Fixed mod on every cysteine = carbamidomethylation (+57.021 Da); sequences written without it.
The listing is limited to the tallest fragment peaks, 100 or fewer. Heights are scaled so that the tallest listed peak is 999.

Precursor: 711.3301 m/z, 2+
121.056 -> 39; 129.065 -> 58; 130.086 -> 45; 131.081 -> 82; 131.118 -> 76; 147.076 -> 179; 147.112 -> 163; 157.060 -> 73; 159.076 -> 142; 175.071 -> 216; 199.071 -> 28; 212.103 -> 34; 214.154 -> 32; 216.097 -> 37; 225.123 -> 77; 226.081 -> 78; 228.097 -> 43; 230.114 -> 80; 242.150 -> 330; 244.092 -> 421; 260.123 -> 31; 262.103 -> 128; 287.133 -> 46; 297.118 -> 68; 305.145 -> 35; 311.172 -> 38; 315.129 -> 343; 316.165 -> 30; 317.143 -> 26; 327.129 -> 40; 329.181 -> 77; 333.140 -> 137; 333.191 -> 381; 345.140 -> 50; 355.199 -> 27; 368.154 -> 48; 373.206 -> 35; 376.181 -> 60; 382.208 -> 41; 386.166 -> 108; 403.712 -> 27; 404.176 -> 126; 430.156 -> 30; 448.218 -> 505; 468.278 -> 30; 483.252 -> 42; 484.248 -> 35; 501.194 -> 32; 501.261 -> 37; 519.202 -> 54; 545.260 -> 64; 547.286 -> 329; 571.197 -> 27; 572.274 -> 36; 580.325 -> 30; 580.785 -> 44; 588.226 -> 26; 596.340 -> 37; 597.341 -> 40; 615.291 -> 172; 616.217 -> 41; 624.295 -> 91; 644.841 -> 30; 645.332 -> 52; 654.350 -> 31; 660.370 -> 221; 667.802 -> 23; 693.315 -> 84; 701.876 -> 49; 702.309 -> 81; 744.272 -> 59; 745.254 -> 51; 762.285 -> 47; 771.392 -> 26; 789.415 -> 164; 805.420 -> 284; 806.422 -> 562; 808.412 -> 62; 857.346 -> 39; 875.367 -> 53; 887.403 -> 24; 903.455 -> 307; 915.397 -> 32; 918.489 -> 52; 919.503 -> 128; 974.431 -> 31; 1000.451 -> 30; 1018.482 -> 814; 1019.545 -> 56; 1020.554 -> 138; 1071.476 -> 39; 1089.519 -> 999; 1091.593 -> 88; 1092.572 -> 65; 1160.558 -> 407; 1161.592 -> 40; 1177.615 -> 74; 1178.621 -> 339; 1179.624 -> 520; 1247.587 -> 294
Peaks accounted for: 147.11 y1+ +K, 333.19 y2+ +W, 448.22 y3+ +D, 547.29 y4+ +V, 660.37 y5+ +I, 789.42 y6+ +E, 903.46 y7+ +N, 1018.48 y8+ +D, 1089.52 y9+ +A, 545.26 y9++, 1160.56 y10+ +A, 580.79 y10++, 1247.59 y11+ +S, 624.30 y11++, 175.07 b2+ +SS, 262.10 b3+ +S, 333.14 b4+ +A, 404.18 b5+ +A, 519.20 b6+ +D, 762.29 b8+ +NE, 875.37 b9+ +I, 974.43 b10+ +V, 130.09 y1-NH3+, 316.17 y2-NH3+, 572.27 y10-NH3++, 615.29 y11-H2O++, 157.06 b2-H2O+, 244.09 b3-H2O+, 315.13 b4-H2O+, 386.17 b5-H2O+, 501.19 b6-H2O+, 616.22 b7-NH3+, 744.27 b8-H2O+, 745.25 b8-NH3+, 147.08 a2+, 305.15 a4+, 376.18 a5+, 131.08 internal SA-CO, 159.08 internal SA, 212.10 internal SAA-H2O, 230.11 internal SAA, 317.14 internal SSAA, 345.14 internal SAAD, 430.16 internal ADNE
Rank 1: SSSAADNEIVDWK
P(correct): 0.99
Other candidates: none found
Molecular formula: C60H92N16O24
Calculated mass: 1420.6470 Da
Matched intensity: 63%
Peptide ends: one end was not made by the enzyme
Order taken from the database: none

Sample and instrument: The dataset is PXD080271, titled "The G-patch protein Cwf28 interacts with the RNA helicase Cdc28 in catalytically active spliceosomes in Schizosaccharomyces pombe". The sample was sourced from Schizosaccharomyces pombe. The sample: strain: h- cwf28-TAP::KanMX4; genotype: Cwf28 C-terminally TAP-tagged; material: tandem affinity purification eluate from cells; treatment: bait: Cwf28-TAP; medium: YE + 5S, 32 °C; extract: tandem affinity purification, tryptic digest. Enzyme used for proteolysis: trypsin. Mass spectrometer LTQ Orbitrap Elite, fragmentation HCD.